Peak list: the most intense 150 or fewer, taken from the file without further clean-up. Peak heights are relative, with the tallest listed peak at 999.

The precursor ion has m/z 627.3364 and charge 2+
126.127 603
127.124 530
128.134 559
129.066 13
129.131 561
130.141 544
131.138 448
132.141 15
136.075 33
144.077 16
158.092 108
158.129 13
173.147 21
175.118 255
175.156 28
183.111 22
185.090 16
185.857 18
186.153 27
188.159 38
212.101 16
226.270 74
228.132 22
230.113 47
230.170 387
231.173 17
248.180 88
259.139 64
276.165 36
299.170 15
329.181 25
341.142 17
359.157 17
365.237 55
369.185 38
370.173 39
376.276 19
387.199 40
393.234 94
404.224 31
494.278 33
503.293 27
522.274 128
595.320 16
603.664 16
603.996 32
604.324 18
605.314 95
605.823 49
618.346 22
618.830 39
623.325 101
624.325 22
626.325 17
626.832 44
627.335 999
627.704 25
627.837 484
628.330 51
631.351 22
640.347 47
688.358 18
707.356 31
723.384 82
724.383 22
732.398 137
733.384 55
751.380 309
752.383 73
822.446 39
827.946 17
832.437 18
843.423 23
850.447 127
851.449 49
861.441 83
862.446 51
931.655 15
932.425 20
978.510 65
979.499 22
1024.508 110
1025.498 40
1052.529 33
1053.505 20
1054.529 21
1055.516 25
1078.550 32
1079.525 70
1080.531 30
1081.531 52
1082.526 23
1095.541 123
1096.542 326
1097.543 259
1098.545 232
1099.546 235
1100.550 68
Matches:
  (+229.16)-YETQVQTR - 0.99
Modifications: a TMT 6/10/11-plex tag on the N-terminus | Precursor mass error: -2.6 ppm | Intensity explained: 73% | Backbone bonds with an ion: 7 of 7 | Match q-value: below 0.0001 | Organism: Homo sapiens | Neutral mass: 1252.658 Da | Residues the ladder does not order: none
Identified fragments: 126.127: tag reporter | 127.124: tag reporter | 128.134: tag reporter | 129.131: tag reporter | 130.141: tag reporter | 131.138: tag reporter | 132.141: tag reporter isotope | 136.075: immonium Y | 158.092: y1-17 | 175.118: y1 | 212.101: internal TQ-18 | 228.132: internal QV | 230.113: internal TQ | 230.170: intact tag | 231.173: intact tag isotope | 259.139: y2-17 | 276.165: y2 | 329.181: internal TQV | 341.142: internal ETQ-18 | 359.157: internal ETQ | 365.237: a1 | 387.199: y3-17 | 393.234: b1 | 404.224: y3 | 494.278: a2 | 503.293: y4 | 522.274: b2 | 605.314: b3-18 | 618.830: precursor-17(2+) | 623.325: b3 | 624.325: b3 isotope | 627.335: precursor(2+) | 627.837: precursor(2+) isotope | 631.351: y5 | 723.384: a4 | 724.383: a4 isotope | 732.398: y6 | 751.380: b4 | 752.383: b4 isotope | 832.437: b5-18 | 843.423: y7-18 | 850.447: b5 | 851.449: b5 isotope | 861.441: y7 | 862.446: y7 isotope | 978.510: b6

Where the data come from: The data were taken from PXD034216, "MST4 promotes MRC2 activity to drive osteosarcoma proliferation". In terms of species, the sample is from Homo sapiens. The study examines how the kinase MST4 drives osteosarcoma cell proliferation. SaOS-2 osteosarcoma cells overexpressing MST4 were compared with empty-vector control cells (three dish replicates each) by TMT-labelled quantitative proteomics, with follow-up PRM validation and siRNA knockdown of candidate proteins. Sample details: strain: SaOS-2; material: osteosarcoma cells; tmt mix: MST4 overexpression and empty vector control, three replicates each. Proteins were cut into peptides with trypsin. Spectra were acquired by HCD fragmentation; the instrument was Orbitrap Fusion.